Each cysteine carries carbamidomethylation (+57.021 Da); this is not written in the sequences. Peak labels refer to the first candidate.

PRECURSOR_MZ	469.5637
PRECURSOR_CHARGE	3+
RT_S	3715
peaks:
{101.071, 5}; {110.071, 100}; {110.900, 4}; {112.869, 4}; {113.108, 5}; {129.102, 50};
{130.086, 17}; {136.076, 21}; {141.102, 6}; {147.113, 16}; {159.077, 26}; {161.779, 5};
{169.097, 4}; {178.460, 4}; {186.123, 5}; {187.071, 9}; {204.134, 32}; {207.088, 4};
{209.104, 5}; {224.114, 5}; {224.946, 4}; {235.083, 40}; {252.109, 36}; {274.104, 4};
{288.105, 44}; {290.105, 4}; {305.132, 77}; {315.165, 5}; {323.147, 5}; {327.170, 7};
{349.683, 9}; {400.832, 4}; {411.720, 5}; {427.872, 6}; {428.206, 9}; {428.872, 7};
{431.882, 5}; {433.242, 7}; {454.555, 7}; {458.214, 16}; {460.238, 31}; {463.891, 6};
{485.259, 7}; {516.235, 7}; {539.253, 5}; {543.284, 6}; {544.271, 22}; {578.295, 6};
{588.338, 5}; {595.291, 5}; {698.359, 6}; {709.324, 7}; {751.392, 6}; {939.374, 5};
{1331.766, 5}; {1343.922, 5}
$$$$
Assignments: nothing assigned
Plausible peptides: no peptide assigned
Neutral mass: 1405.669 Da

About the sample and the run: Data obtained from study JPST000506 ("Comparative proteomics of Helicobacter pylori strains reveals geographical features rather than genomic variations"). Sample details: organism: Helicobacter pylori. The protease used was trypsin.